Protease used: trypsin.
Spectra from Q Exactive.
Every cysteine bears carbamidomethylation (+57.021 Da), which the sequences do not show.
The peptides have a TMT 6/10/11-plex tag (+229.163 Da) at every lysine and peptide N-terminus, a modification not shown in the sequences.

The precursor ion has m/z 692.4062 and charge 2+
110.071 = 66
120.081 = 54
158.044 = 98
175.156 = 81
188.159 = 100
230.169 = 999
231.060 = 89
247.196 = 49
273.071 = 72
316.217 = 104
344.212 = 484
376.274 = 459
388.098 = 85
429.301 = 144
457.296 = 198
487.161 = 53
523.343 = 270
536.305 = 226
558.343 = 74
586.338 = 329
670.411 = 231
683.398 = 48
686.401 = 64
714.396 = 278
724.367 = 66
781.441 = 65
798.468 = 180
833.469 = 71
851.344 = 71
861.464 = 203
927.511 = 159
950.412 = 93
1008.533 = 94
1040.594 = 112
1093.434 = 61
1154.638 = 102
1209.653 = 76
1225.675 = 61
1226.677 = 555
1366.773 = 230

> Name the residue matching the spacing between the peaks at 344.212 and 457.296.
The step is 113.084; leucine or isoleucine (L/I) has residue mass 113.084 and matches it.

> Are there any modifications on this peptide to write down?
No modification to report.

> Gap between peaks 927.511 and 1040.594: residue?
Gap 113.083: leucine or isoleucine (L/I), residue mass 113.084.

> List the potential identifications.
NLEQFFK (99%)

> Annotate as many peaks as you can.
{"376.274": "y(1)", "523.343": "y(2)", "670.411": "y(3)", "798.468": "y(4)", "927.511": "y(5)", "1040.594": "y(6)", "344.212": "b(1)", "457.296": "b(2)", "586.338": "b(3)", "714.396": "b(4)", "861.464": "b(5)", "1008.533": "b(6)", "781.441": "y(4)-NH3", "316.217": "a(1)", "429.301": "a(2)", "558.343": "a(3)", "686.401": "a(4)", "833.469": "a(5)", "683.398": "precursor-H2O++", "120.081": "F immonium", "230.169": "whole tag"}

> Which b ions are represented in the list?
b1, b2, b3, b4, b5 and b6.

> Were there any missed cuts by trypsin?
None.

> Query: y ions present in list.
y1, y2, y3, y4, y5 and y6.

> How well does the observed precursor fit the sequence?
Theory gives m/z 692.4055; the error is then +1.1 ppm.